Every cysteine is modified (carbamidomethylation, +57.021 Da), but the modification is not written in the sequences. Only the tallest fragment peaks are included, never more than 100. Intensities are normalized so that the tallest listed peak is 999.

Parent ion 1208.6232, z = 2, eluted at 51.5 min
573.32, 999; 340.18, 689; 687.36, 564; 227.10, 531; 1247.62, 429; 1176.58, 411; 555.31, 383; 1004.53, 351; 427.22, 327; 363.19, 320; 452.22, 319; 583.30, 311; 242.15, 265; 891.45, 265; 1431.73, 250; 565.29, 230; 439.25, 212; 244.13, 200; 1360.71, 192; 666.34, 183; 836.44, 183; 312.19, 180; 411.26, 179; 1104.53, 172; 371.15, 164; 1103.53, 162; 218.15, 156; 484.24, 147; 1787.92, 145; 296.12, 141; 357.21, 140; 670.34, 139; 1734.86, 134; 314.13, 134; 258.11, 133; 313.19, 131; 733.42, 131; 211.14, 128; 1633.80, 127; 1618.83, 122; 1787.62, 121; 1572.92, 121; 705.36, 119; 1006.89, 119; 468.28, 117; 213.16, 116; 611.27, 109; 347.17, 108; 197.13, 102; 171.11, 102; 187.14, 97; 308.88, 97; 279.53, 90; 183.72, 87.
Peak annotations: [(171.11, "int LG"), (211.14, "int PL"), (213.16, "int LV"), (227.10, "int PE"), (242.15, "int IAG"), (244.13, "b3"), (296.12, "int SPE-H2O"), (312.19, "int PLT"), (313.19, "int AIAG"), (314.13, "int SPE"), (340.18, "int PEL"), (363.19, "y3"), (371.15, "int GSPE"), (427.22, "int SPEL"), (439.25, "int PELV"), (452.22, "b5-H2O"), (555.31, "y5-H2O"), (565.29, "b6-H2O"), (573.32, "y5"), (583.30, "b6"), (670.34, "y6-NH3"), (687.36, "y6"), (836.44, "b9-H2O"), (891.45, "y8"), (1004.53, "y9"), (1176.58, "y11"), (1247.62, "y12"), (1360.71, "y13"), (1431.73, "y14"), (1734.86, "y17")]
Peptide call: VGSPELVTAMAIAGDLGFNPLTDK
Match probability: 0.99
PTMs: none
Formula: C107H174N26O35S
Backbone bonds with an ion: 12 of 23
Protein: Aconitate hydratase A (Fjoh_1952, A5FII8)
Neutral mass: 2415.232 Da
Specificity: one end was not made by the enzyme

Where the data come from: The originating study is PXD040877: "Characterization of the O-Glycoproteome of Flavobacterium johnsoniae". Material from Flavobacterium johnsoniae UW101 was analysed. Sample details: strain: UW101; material: soluble fraction; extract: SDS-PAGE gel bands, trypsin digest. The peptides result from digestion with trypsin. The instrument was Orbitrap Fusion Lumos.